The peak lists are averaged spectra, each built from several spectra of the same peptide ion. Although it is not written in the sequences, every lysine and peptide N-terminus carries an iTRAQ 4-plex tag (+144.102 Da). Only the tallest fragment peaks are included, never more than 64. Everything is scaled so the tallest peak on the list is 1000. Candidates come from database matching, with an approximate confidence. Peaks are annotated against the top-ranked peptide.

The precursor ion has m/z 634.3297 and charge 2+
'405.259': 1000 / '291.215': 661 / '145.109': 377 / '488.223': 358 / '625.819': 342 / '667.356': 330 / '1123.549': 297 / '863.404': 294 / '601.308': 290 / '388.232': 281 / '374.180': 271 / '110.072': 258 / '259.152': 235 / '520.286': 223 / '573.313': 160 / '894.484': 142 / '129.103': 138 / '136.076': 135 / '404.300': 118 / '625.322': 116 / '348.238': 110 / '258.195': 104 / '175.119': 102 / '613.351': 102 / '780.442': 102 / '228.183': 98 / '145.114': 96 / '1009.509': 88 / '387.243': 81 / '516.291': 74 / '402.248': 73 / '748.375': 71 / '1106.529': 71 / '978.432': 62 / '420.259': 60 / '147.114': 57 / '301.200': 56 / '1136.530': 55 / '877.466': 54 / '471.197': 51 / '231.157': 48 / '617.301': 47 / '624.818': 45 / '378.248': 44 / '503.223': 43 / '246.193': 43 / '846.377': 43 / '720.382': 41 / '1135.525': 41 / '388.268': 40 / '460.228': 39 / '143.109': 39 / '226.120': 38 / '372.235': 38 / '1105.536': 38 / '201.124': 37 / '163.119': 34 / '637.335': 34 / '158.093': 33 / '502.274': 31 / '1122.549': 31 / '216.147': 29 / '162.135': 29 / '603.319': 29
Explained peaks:
y1 +K	291.215
y2 +N	405.259
y3 +D	520.286
y4 +F	667.356
y5 +L	780.442
y6 +N	894.484
y7 +D	1009.509
b1 +N	259.152
b2 +D	374.180
b3 +N	488.223
b4 +L	601.308
b5 +F	748.375
b6 +D	863.404
y2-H2O	387.243
y2-NH3	388.232
y3-H2O	502.274
b3-NH3	471.197
b6-NH3	846.377
a1	231.157
a3	460.228
a4	573.313
a5	720.382
p-H2O 2+	625.322
p-NH3 2+	625.819
intact tag	145.109
Possible sequences:
  NDNLFDNK - 99%
Formula: C49[13C]6H86N14[15N]2O18; Matched intensity: 67%; Cleavages seen: 7 of 7

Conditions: The sample comes from Plasmodium falciparum. Dissociation method: HCD.